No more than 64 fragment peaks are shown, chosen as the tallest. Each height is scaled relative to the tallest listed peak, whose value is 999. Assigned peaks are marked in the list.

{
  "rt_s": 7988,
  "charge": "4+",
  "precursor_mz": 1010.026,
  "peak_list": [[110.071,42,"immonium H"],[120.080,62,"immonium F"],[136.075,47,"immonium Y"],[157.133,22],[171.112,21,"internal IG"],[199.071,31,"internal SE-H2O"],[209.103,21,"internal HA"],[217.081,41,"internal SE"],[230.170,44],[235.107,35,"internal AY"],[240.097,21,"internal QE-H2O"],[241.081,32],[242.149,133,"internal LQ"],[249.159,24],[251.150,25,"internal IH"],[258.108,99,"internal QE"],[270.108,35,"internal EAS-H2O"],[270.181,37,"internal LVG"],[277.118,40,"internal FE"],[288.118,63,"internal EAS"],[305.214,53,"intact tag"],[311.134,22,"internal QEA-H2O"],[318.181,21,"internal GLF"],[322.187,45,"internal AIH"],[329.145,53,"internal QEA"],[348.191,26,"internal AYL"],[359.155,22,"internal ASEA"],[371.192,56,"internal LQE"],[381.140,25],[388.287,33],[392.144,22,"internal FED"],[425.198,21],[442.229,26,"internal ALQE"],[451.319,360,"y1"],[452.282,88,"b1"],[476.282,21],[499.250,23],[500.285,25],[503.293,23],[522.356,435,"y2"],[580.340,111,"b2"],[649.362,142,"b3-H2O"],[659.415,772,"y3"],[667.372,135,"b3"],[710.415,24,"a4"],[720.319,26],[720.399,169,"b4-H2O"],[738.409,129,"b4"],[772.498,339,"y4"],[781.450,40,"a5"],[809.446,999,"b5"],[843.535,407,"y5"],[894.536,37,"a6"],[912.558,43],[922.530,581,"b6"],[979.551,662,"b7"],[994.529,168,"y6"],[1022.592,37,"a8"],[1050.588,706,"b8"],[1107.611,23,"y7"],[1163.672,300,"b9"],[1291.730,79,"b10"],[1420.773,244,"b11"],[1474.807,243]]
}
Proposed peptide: [TMTpro]-FQSAAIGALQEASEAYLVGLFEDTNLC[Trioxidation]AIHAK[TMTpro]
Probability: 90%
Chemical formula: C167[13C]14H284N40[15N]4O57S
Intensity explained: 93%
Cleavages seen: 18 of 31
Neutral mass: 4036.075 Da
Order taken from the database: A12-N25

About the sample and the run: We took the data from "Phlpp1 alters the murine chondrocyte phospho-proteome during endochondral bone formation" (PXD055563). organism=Mus musculus. Sample details: material: chondrocytes; extract: total protein (unenriched); fraction: 09. Digestion was done with trypsin. MS used: Orbitrap Fusion Lumos.